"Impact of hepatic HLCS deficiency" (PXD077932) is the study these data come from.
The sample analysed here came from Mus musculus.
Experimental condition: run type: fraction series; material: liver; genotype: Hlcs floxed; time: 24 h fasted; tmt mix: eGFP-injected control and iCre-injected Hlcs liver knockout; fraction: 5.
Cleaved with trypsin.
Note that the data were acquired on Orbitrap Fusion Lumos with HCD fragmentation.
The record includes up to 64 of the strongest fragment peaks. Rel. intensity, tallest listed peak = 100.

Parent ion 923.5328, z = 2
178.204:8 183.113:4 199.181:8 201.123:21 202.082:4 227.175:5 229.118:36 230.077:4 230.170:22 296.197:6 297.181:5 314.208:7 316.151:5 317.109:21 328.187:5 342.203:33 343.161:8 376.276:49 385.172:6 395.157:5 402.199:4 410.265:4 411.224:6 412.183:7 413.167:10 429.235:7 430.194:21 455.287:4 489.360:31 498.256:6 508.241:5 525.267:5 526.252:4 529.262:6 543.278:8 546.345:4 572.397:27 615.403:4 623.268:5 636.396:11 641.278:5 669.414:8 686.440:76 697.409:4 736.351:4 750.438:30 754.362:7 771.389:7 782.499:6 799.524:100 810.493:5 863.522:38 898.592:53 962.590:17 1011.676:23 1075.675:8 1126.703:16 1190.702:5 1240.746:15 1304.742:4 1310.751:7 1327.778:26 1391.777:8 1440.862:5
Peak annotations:
y5-CH4SO	799.52
y4-CH4SO	686.44
y6-CH4SO	898.59
y1	376.28
y5	863.52
b2	229.12
b3	342.20
y2	489.36
y4	750.44
y3-CH4SO	572.40
y10-CH4SO	1327.78
y7-CH4SO	1011.68
cleaved tag	230.17
internal LSND	430.19
a2	201.12
internal SND	317.11
y6	962.59
y8-CH4SO	1126.70
y9-CH4SO	1240.75
y3	636.40
internal NDL	343.16
y10	1391.78
y7	1075.68
b7	771.39
a3	314.21
b7-NH3	754.36
internal DILS	429.24
y8	1190.70
y11-CH4SO	1440.86
internal DLV	328.19
y9	1304.74
b4	455.29
Top hit: LDILSNDLVINM(+15.99)LK(+229.16) - 99%
Modified residues: oxidation on M12 and a TMT 6/10/11-plex tag on K14 | Formula: C79[13C]4H145N18[15N]O25S | Theoretical neutral mass: 1845.0484 Da | Explained intensity: 81% | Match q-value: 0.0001 | Residues the ladder does not order: L1-D2